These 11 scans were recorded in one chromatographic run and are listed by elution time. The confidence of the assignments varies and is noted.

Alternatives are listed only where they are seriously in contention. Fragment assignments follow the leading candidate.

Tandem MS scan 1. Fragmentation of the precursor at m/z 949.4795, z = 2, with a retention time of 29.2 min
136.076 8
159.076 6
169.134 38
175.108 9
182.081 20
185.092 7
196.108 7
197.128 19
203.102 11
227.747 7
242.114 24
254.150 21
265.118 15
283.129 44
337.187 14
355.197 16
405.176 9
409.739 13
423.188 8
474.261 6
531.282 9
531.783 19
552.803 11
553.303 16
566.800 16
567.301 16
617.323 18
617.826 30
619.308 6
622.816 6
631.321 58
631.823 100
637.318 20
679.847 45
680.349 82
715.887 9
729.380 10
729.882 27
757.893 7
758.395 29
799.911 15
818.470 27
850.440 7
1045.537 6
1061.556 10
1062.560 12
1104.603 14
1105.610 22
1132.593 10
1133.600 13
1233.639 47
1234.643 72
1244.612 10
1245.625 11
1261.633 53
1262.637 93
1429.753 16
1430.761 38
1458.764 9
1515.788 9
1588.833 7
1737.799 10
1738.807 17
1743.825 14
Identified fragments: 182.081 y(1); 283.129 y(2); 637.318 y(6); 818.470 b(4); 1061.556 b(6); 1132.593 b(7); 566.800 b(7)(2+); 1261.633 b(8); 631.321 b(8)(2+); 679.847 b(9)(2+); 729.380 b(10)(2+); 757.893 b(11)(2+); 265.118 y(2)-H2O; 423.188 y(4)-H2O; 619.308 y(6)-H2O; 1244.612 b(8)-NH3; 799.911 b(12)-NH3(2+); 1104.603 a(7); 1233.639 a(8); 254.150 PVG internal; 355.197 PVGT internal; 136.076 imm Y; 567.301 b(7)(2+)+i; 1062.560 b(6)+i; 1133.600 b(7)+i; 1245.625 b(8)-NH3+i
Rank 1: [TMTpro]-LREDENAEPVGTTY
Estimated confidence: 99%

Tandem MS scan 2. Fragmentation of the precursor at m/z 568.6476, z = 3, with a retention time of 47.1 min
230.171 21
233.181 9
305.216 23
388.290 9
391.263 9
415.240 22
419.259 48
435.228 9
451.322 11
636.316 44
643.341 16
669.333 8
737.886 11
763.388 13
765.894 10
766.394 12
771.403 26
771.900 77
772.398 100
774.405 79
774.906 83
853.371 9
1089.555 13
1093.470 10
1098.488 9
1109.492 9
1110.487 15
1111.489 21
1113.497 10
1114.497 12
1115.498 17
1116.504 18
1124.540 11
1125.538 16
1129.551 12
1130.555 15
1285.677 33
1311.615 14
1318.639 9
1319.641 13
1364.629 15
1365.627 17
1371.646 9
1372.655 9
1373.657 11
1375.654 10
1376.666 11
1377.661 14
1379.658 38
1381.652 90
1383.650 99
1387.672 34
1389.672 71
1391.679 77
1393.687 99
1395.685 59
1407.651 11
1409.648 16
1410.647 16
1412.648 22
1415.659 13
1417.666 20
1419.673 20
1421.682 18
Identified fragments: none made
Rank 1: no peptide assigned

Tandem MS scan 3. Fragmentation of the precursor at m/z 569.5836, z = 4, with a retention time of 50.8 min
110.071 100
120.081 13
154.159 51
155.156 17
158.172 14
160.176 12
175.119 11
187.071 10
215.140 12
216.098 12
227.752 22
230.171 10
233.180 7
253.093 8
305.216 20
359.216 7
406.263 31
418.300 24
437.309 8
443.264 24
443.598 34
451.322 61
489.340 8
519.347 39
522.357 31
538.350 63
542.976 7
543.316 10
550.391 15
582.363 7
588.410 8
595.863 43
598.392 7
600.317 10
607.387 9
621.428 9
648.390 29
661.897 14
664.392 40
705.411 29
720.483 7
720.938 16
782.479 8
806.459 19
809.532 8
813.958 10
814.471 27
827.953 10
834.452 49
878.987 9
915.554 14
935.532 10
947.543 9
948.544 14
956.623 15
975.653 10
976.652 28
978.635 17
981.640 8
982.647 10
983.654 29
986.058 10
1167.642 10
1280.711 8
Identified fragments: 451.322 y(1); 522.357 y(2); 621.428 y(3); 538.350 y(7)(2+); 595.863 y(8)(2+); 664.392 y(9)(2+); 443.264 y(9)(3+); 720.938 y(10)(2+); 542.976 y(12)(3+); 406.263 b(1); 519.347 b(2); 648.390 b(3); 705.411 b(4); 834.452 b(5); 947.543 b(6); 600.317 b(8)(2+); 806.459 a(5); 187.071 EG internal; 253.093 HD internal; 110.071 imm H; 305.216 whole tag; 443.598 y(9)(3+)+i; 948.544 b(6)+i
Rank 1: [TMTpro]-TLEGELHDLRGQVAK[TMTpro] with an M+1 precursor
Estimated confidence: 99%

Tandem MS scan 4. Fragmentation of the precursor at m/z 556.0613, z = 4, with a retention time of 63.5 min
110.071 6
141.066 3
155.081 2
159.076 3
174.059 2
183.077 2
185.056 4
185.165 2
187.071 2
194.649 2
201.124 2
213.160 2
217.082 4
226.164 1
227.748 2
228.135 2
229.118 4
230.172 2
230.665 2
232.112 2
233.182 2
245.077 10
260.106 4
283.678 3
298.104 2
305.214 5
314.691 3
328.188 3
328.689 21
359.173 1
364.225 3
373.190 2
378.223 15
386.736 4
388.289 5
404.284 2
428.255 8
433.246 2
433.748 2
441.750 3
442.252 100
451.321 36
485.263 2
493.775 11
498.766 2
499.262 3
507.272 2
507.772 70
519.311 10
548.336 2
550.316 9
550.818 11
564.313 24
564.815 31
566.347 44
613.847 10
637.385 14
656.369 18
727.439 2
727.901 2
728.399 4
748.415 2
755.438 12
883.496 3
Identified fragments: 451.321 y(1); 226.164 y(1)(2+); 566.347 y(2); 283.678 y(2)(2+); 637.385 y(3); 404.284 b(1); 519.311 b(2); 656.369 b(3); 328.689 b(3)(2+); 755.438 b(4); 378.223 b(4)(2+); 883.496 b(5); 442.252 b(5)(2+); 507.772 b(6)(2+); 564.313 b(7)(2+); 613.847 b(8)(2+); 727.901 b(10)(2+); 548.336 y(2)-H2O; 748.415 y(4)-H2O; 433.246 b(5)-H2O(2+); 498.766 b(6)-H2O(2+); 499.262 b(6)-NH3(2+); 727.439 a(4); 159.076 AD-CO internal; 185.165 IV-CO internal; 187.071 AD internal; 201.124 LD-CO internal; 213.160 IV internal; 217.082 DE-CO internal; 228.135 VQ internal; 229.118 LD internal; 232.112 QM-CO internal; 245.077 DE internal; 260.106 QM internal; 328.188 VLD internal; 359.173 VQM internal; 373.190 QMI internal; 110.071 imm H; 305.214 whole tag; 433.748 b(5)-H2O(2+)+i; 564.815 b(7)(2+)+i; 728.399 b(10)(2+)+i
Rank 1: [TMTpro]-VDHVQMIVLDEADK[TMTpro] with an M+1 precursor
Estimated confidence: 99%

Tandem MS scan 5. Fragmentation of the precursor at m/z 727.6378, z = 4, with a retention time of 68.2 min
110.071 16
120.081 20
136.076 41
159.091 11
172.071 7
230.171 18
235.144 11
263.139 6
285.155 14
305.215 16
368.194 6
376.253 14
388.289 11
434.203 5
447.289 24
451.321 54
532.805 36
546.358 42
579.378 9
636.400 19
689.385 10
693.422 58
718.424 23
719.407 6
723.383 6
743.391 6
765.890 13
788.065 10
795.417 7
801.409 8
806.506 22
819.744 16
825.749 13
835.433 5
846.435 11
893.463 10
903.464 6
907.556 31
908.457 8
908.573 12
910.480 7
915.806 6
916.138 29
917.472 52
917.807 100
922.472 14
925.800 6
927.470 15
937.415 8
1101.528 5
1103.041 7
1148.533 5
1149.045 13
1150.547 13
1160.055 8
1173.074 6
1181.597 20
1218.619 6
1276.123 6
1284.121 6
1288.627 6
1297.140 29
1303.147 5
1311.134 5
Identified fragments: 451.321 y(1); 795.417 y(4); 532.805 y(6)(2+); 689.385 y(9)(2+); 846.435 y(11)(2+); 1181.597 y(19)(2+); 788.065 y(19)(3+); 376.253 b(1); 447.289 b(2); 546.358 b(3); 922.472 y(13)-H2O(2+); 1173.074 y(19)-NH3(2+); 723.383 prec-NH3(4+); 136.076 imm Y; 305.215 whole tag
Rank 1: [TMTpro]-AAVPSGASTGIYEALELRDNDK[TMTpro] + a sodium ion in place of a proton (+21.982 Da) (site open)
Estimated confidence: 40%
Competing matches: anything else (prob. 60%)

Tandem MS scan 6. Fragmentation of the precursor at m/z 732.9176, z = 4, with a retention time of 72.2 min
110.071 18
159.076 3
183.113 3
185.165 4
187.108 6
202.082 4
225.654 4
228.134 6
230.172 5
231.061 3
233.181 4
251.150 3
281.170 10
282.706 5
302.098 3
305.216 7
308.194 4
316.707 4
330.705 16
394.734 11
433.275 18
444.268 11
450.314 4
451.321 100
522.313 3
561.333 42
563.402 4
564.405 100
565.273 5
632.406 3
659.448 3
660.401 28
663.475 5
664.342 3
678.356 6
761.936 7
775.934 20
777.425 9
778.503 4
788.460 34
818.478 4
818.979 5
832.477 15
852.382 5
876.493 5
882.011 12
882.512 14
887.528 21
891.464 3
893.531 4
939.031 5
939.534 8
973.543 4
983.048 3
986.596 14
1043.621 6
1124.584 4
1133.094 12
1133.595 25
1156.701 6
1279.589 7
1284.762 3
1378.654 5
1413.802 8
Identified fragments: 451.321 y(1); 564.405 y(2); 282.706 y(2)(2+); 663.475 y(3); 778.503 y(4); 893.531 y(5); 433.275 b(1); 561.333 b(2); 660.401 b(3); 788.460 b(4); 887.528 b(5); 986.596 b(6); 1043.621 b(7); 1156.701 b(8); 1284.762 b(9); 1413.802 b(10); 775.934 b(11)(2+); 832.477 b(12)(2+); 882.011 b(13)(2+); 939.031 b(14)(2+); 1133.094 b(18)(2+); 876.493 y(5)-NH3; 973.543 b(15)-H2O(2+); 1124.584 b(18)-NH3(2+); 632.406 a(3); 159.076 SA internal; 202.082 NS internal; 228.134 QV internal; 231.061 DD internal; 251.150 HL internal; 302.098 ADD internal; 110.071 imm H; 305.216 whole tag; 882.512 b(13)(2+)+i; 939.534 b(14)(2+)+i; 1133.595 b(18)(2+)+i
Rank 1: [TMTpro]-QQVQVVGLQEHLVNSADDVIK[TMTpro] with an M+1 precursor
Estimated confidence: 95%

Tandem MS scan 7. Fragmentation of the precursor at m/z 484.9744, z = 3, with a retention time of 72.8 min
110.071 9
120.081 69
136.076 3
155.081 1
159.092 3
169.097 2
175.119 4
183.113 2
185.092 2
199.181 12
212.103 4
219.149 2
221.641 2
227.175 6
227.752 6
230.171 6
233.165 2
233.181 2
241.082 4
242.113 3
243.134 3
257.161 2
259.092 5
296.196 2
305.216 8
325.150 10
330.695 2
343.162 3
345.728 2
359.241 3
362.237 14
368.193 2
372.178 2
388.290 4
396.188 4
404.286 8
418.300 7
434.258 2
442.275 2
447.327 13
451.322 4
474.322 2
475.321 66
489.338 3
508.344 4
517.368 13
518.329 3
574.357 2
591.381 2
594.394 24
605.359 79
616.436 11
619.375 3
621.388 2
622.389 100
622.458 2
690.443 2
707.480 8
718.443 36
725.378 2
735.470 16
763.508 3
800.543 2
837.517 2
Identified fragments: 451.322 y(1); 508.344 y(2); 605.359 y(3); 718.443 y(4); 362.237 b(1); 475.321 b(2); 622.389 b(3); 735.470 b(4); 447.327 a(2); 594.394 a(3); 707.480 a(4); 199.181 II-CO internal; 227.175 II internal; 120.081 imm F; 305.216 whole tag
Rank 1: [TMTpro]-GLFIID[Dehydrated]GK[TMTpro]
Estimated confidence: 90%

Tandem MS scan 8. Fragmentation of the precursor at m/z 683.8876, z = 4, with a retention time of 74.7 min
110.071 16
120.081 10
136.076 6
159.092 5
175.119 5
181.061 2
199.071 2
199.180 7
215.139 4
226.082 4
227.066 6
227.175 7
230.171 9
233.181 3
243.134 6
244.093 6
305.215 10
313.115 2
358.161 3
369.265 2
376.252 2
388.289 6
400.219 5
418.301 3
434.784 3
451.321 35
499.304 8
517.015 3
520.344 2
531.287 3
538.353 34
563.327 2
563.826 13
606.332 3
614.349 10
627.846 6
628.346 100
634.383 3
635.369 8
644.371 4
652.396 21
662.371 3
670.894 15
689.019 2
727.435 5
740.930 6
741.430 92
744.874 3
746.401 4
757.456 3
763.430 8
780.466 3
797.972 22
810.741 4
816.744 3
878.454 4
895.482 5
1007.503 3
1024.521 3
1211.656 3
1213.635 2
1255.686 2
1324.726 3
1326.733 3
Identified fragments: 451.321 y(1); 538.353 y(2); 652.396 y(3); 895.482 y(5); 1024.521 y(6); 369.265 b(1)(2+); 434.784 b(2)(2+); 499.304 b(3)(2+); 563.826 b(4)(2+); 1255.686 b(5); 628.346 b(5)(2+); 741.430 b(7)(2+); 797.972 b(8)(2+); 520.344 y(2)-H2O; 634.383 y(3)-H2O; 635.369 y(3)-NH3; 763.430 y(4)-NH3; 878.454 y(5)-NH3; 1007.503 y(6)-NH3; 199.180 IL-CO internal; 215.139 EI-CO internal; 227.175 IL internal; 243.134 EI internal; 244.093 DQ internal; 358.161 LED internal; 305.215 whole tag
Rank 1: [TMTpro]-K[TMTpro]MEEEILLLEDQNSK[TMTpro] with an M+1 precursor
Estimated confidence: 90%

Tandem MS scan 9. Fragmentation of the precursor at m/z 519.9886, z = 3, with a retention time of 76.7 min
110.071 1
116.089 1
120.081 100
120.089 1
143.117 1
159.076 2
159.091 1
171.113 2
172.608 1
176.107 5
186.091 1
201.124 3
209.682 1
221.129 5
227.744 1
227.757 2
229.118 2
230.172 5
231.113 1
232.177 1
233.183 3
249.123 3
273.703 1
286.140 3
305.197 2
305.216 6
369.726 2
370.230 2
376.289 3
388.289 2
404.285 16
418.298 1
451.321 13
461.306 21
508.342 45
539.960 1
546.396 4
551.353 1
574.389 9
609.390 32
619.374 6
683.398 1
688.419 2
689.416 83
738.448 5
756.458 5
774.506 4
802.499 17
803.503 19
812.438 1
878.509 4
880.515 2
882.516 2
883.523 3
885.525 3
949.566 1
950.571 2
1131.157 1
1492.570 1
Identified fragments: 451.321 y(1); 508.342 y(2); 609.390 y(3); 305.197 y(3)(2+); 756.458 y(4); 404.285 b(1); 461.306 b(2); 574.389 b(3); 689.416 b(4); 802.499 b(5); 949.566 b(6); 738.448 y(4)-H2O; 369.726 y(4)-H2O(2+); 376.289 a(1); 546.396 a(3); 774.506 a(5); 143.117 GI-CO internal; 159.076 TG internal; 171.113 GI internal; 201.124 ID-CO internal; 221.129 FT-CO internal; 229.118 ID internal; 231.113 FT-H2O internal; 249.123 FT internal; 286.140 GID internal; 120.081 imm F; 305.216 whole tag
Rank 1: [TMTpro]-VGIDIFTGK[TMTpro]
Estimated confidence: 99%

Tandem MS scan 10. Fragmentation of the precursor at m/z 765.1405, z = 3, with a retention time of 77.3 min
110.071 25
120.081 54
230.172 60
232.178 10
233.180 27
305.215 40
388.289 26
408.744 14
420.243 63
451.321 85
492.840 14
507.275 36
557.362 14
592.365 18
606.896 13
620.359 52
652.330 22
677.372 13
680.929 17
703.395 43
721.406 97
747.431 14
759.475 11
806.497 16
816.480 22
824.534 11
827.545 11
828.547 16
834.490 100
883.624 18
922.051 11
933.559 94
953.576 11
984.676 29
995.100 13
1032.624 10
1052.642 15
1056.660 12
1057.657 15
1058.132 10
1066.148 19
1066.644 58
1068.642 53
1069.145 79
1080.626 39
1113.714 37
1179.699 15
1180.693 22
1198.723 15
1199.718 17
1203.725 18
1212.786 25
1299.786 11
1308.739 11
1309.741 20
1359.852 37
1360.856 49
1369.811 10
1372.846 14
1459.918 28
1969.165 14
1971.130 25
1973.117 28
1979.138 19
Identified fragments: 451.321 y(1); 883.624 y(2); 984.676 y(3); 492.840 y(3)(2+); 1113.714 y(4); 557.362 y(4)(2+); 1212.786 y(5); 606.896 y(5)(2+); 1359.852 y(6); 420.243 b(1); 507.275 b(2); 620.359 b(3); 721.406 b(4); 834.490 b(5); 933.559 b(6); 1080.626 b(7); 1179.699 b(8); 1308.739 b(9); 703.395 b(4)-H2O; 816.480 b(5)-H2O; 592.365 a(3); 806.497 a(5); 120.081 imm F; 305.215 whole tag; 1180.693 b(8)+i; 1309.741 b(9)+i; 1360.856 y(6)+i
Rank 1: [TMTpro]-DSLTLVFVETK[TMTpro]K[TMTpro] with an M+1 precursor
Estimated confidence: 99%

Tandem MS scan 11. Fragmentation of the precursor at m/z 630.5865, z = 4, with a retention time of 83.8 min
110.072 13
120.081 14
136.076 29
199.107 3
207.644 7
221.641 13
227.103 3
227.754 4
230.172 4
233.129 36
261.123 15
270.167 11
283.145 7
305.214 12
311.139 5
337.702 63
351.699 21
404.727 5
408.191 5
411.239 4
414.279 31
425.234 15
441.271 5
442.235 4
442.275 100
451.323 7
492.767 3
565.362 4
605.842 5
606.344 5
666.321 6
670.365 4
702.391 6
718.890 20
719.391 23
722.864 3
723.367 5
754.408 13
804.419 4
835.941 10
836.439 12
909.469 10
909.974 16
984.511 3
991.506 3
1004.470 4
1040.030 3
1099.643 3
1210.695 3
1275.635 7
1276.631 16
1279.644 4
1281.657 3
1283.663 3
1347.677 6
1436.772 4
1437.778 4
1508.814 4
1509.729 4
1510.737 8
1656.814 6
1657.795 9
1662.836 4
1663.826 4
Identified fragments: none made
Rank 1: unknown

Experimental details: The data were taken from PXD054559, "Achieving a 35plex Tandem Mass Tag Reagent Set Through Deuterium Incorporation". The sample was sourced from Homo sapiens. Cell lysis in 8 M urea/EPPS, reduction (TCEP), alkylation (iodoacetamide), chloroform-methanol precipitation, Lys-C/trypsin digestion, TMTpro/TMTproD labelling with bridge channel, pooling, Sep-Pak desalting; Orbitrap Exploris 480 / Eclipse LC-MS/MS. Sample details: material: cells. Protein digestion was performed with trypsin. Ion dissociation was performed by HCD.